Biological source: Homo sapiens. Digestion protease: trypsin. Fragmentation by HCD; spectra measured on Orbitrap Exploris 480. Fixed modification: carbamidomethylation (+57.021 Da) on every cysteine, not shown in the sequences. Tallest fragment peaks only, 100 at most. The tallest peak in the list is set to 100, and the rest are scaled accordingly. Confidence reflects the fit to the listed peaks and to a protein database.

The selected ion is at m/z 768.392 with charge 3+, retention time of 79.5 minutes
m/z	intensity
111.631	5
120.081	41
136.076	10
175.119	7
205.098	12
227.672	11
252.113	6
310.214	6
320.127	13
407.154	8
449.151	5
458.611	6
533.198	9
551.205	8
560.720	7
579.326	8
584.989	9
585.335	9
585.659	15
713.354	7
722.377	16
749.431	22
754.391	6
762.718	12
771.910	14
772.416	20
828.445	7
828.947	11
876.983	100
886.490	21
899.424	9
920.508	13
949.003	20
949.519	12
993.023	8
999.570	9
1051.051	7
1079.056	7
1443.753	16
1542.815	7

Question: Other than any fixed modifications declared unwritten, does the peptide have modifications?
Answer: Nope.

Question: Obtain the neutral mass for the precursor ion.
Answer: 2302.154 Da, where the mass equals 3 times (m/z − 1.00728).

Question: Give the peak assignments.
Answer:
ion	m/z
y1 +R	175.119
y5	579.326
y7 +GI	749.431
y8 +H	886.490
y9 +I	999.570
y11++ +GL	585.335
y13 +CN	1443.753
y13++	722.377
y14 +V	1542.815
y14++	771.910
y15++ +L	828.445
y16++ +P	876.983
y17++ +S	920.508
y18++ +G	949.003
b2 +FG	205.098
b3 +D	320.127
b4 +S	407.154
b6 +GS	551.205
b6-H2O	533.198
parent-NH3+++	762.718
int PLV	310.214
imm F	120.081
y14++ isotope	772.416
y15++ isotope	828.947

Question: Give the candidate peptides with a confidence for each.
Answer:
- FGDSGSPLVCNGLIHGIASFVR - very strong

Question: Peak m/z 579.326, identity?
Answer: That peak, m/z 579.326, is y5: the last 5 residues (ASFVR), charge 1+.

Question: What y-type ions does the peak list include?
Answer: y1, y5, y7, y8, y9, y11, y13, y14, y15, y16, y17 and y18.

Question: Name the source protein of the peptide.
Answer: Neutrophil elastase (ELANE, P08246), residues 199 to 220.

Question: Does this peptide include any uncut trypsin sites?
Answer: No.